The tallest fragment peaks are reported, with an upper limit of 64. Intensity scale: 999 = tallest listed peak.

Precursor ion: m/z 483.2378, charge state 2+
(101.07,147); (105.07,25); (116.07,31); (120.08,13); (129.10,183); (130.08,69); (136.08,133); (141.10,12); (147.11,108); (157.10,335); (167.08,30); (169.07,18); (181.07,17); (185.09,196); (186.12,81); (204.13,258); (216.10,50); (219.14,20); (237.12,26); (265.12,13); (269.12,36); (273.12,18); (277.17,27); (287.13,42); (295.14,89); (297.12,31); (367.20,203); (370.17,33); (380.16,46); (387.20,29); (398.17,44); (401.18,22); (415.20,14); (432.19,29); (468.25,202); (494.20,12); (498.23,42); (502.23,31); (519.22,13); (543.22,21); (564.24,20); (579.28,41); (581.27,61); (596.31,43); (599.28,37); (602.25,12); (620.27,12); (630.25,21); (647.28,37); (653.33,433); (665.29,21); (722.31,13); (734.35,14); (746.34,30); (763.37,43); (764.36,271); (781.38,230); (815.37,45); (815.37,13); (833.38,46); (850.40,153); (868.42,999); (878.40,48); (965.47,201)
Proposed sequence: PSQGQTYGK
Estimated confidence: very strong, 99%
Alternatives: none
Theoretical neutral mass: 964.4614 Da
Error: -0.4 ppm
Matched intensity: 81%
Cleavages seen: 8 of 8
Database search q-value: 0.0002
Neutral mass: 964.461 Da
Order not fixed by the main ion series: none
Fragment matches:
101.07  imm Q
130.08  y1-NH3
136.08  imm Y
147.11  y1
157.10  a2
167.08  b2-H2O
185.09  b2
204.13  y2
216.10  internal SQ
265.12  internal TY
269.12  internal GQT-H2O
273.12  internal SQG
287.13  internal GQT
295.14  b3-H2O
367.20  y3
370.17  b4
401.18  internal SQGQ
468.25  y4
498.23  b5
579.28  y5-NH3
581.27  b6-H2O
596.31  y5
599.28  b6
653.33  y6
763.37  y7-H2O
764.36  y7-NH3
781.38  y7
850.40  y8-H2O
868.42  y8
965.47  parent

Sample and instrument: The digestion used trypsin.